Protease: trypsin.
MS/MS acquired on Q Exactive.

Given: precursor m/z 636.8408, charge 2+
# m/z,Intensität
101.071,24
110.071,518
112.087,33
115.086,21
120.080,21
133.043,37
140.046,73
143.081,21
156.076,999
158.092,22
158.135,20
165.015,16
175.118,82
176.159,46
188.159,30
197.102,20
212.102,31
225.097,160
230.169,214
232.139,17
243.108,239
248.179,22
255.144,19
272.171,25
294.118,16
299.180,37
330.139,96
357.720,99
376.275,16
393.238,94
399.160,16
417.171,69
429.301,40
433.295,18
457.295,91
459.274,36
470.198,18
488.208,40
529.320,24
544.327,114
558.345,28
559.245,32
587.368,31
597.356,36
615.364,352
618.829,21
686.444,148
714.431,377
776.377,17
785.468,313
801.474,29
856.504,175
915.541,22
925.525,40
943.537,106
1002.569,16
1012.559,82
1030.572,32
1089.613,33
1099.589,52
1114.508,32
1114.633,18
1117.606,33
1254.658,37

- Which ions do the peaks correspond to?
  110.071 → imm. H
115.086 → int(AA-CO)
143.081 → int(AA)
156.076 → y1
225.097 → y2-H2O
230.169 → cleaved tag
243.108 → y2
330.139 → y3
399.160 → y4-H2O
417.171 → y4
429.301 → a2
457.295 → b2
470.198 → y5-H2O
488.208 → y5
544.327 → b3
559.245 → y6
587.368 → a4
597.356 → b4-H2O
615.364 → b4
714.431 → b5
785.468 → b6
856.504 → b7
915.541 → a8
925.525 → b8-H2O
943.537 → b8
1002.569 → a9
1012.559 → b9-H2O
1030.572 → b9
1089.613 → a10
1099.589 → b10-H2O
1117.606 → b10

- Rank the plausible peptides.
  (+229.16)-NISAVAASSSH [99%]

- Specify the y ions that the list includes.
  y1, y2, y3, y4, y5 and y6.

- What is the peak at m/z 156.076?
  Peak at m/z 156.076, assigned y1: the last residue (H), charge 1+.

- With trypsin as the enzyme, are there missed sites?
  It has none.